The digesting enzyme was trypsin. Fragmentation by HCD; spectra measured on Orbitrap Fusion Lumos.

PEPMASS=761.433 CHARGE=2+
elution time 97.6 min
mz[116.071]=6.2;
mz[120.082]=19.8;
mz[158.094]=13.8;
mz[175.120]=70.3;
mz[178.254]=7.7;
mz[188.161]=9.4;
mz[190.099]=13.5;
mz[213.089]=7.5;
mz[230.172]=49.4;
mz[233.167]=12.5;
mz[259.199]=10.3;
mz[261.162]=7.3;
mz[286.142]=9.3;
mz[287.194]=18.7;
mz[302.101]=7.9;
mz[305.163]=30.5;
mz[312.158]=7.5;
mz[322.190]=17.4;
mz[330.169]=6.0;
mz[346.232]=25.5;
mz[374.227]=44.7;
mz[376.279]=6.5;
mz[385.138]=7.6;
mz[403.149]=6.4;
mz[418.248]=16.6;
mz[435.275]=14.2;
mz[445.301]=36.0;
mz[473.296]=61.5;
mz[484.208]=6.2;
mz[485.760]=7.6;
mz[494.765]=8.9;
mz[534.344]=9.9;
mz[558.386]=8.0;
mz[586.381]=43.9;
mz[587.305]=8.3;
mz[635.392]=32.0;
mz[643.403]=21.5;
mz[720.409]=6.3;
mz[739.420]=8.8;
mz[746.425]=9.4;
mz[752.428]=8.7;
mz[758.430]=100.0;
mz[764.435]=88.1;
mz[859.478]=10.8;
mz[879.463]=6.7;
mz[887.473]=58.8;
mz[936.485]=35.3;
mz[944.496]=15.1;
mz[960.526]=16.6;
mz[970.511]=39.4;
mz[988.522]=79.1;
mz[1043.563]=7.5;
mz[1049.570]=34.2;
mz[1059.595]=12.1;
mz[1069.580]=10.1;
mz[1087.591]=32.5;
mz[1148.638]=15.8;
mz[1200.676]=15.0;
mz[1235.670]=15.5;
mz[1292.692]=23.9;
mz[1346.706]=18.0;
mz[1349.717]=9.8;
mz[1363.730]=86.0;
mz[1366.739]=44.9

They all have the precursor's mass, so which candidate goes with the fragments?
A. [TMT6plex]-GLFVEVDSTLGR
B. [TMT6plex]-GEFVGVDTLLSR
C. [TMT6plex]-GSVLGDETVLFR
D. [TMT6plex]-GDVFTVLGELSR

C fits best.

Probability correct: 99%
Annotated peaks: 175.120 = y1, 322.190 = y2, 435.275 = y3, 534.344 = y4, 635.392 = y5, 764.435 = y6, 879.463 = y7, 936.485 = y8, 1049.570 = y9, 1148.638 = y10, 1235.670 = y11, 287.194 = b1, 374.227 = b2, 473.296 = b3, 586.381 = b4, 643.403 = b5, 758.430 = b6, 887.473 = b7, 988.522 = b8, 1087.591 = b9, 1200.676 = b10, 158.094 = y1-NH3, 305.163 = y2-NH3, 418.248 = y3-NH3, 746.425 = y6-H2O, 970.511 = b8-H2O, 1069.580 = b9-H2O, 259.199 = a1, 346.232 = a2, 445.301 = a3, 558.386 = a4, 859.478 = a7, 960.526 = a8, 1059.595 = a9, 752.428 = precursor-H2O(2+), 233.167 = int LF-CO, 261.162 = int LF, 286.142 = int LGD, 302.101 = int GDE, 312.158 = int ETV-H2O, 330.169 = int ETV, 403.149 = int GDET, 120.082 = imm(F), 230.172 = tag ion